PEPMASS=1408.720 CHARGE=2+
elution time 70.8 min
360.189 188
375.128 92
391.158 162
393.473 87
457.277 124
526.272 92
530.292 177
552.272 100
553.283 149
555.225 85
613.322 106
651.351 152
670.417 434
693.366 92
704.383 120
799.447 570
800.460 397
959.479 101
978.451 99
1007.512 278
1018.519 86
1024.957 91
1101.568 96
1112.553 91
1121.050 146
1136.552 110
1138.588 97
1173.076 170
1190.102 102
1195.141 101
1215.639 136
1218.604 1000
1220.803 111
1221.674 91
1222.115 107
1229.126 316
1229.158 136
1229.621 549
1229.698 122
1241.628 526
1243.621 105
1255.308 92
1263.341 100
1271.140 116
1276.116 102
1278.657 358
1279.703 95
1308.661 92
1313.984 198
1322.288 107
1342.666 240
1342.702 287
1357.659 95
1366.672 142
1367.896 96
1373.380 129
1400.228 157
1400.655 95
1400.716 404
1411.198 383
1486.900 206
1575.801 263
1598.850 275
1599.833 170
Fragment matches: 360.189 is y4, 530.292 is y6, 670.417 is b6, 693.366 is y7, 799.447 is b7, 1218.604 is y12, 1229.126 is b22^2+, 1229.621 is b22^2+ isotope, 1241.628 is b11, 1278.657 is b23^2+, 1342.702 is b25^2+, 1400.228 is prec-NH3^2+, 1575.801 is y15, 1598.850 is b14
Possible identities:
- KLDVTIEPSEEPLFPADELYGIVGAN (90%)
PTMs: none; Monoisotopic mass: 2815.4168 Da; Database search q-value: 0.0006; Protein match: Methylcrotonoyl-CoA carboxylase beta chain, mitochondrial (MCCC2, Q9HCC0); Residues: 299-324; Organism: Homo sapiens; Observed mass: 2815.425 Da

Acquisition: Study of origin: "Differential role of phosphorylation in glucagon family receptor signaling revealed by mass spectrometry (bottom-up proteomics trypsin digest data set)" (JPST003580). This one is from Homo sapiens. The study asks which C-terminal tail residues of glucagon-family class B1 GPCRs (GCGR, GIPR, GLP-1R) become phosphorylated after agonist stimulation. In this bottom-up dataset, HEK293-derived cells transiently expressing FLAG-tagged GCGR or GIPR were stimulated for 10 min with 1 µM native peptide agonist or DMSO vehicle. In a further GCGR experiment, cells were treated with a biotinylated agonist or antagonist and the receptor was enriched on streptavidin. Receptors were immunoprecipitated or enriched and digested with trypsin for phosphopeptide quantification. Sample conditions: strain: FreeStyle 293-F; material: cells; treatment: biotinylated GCGR antagonist; dose: 1 µM; time: 10 min. Protease for the digest: trypsin.